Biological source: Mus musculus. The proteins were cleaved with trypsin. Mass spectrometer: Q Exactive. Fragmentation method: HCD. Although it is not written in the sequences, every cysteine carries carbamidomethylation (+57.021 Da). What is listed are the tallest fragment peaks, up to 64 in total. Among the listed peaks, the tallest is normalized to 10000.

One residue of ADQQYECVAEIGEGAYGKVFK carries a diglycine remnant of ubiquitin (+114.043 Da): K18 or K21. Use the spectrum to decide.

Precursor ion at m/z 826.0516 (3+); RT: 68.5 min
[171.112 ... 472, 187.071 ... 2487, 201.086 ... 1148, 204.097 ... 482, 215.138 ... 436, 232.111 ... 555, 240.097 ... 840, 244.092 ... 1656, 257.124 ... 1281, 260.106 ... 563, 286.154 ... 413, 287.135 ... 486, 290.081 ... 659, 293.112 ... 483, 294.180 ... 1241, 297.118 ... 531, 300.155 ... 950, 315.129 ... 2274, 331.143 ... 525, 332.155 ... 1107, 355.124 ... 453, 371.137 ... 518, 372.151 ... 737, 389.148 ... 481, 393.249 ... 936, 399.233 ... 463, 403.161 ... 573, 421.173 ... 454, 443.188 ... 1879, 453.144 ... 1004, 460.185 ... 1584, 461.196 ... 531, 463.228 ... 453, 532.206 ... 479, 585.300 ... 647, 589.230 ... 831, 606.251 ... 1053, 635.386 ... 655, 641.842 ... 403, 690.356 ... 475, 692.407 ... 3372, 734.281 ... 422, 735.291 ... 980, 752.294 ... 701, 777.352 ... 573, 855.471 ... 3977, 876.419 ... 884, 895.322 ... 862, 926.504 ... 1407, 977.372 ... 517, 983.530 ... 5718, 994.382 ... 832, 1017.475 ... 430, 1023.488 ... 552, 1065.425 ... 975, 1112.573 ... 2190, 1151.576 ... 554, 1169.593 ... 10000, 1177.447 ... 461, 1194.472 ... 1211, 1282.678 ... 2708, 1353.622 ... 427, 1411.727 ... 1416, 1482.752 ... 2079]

The modification lies on K18, hence ADQQYECVAEIGEGAYGK[+114.0429]VFK. Agreement with y(2) at 294.180 and y(3) at 393.249 is found for K18 but not for K21.

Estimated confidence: 99%
Fragment ions: 171.112 is int. VA, 187.071 is b(2), 201.086 is int. AE, 232.111 is int. CV-CO, 244.092 is int. DQ, 257.124 is int. QQ, 260.106 is int. CV, 287.135 is a(3), 290.081 is int. EC, 293.112 is int. YE, 294.180 is y(2), 297.118 is b(3)-H2O, 300.155 is int. VAE, 315.129 is b(3), 331.143 is int. CVA, 371.137 is int. ECV-H2O, 372.151 is int. DQQ, 389.148 is int. ECV, 393.249 is y(3), 399.233 is int. GK[+114.0429]V, 403.161 is int. QYE-H2O, 421.173 is int. QYE, 443.188 is b(4), 453.144 is int. YEC, 460.185 is int. ECVA, 463.228 is int. YGK[+114.0429], 585.300 is y(10) 2+, 589.230 is b(5)-NH3, 606.251 is b(5), 635.386 is y(4), 641.842 is y(11) 2+, 692.407 is y(5), 735.291 is b(6), 855.471 is y(6), 895.322 is b(7), 926.504 is y(7), 977.372 is b(8)-NH3, 983.530 is y(8), 994.382 is b(8), 1017.475 is y(17) 2+, 1065.425 is b(9), 1112.573 is y(9), 1151.576 is y(10)-H2O, 1169.593 is y(10), 1177.447 is b(10)-NH3, 1194.472 is b(10), 1282.678 is y(11), 1411.727 is y(12), 1482.752 is y(13)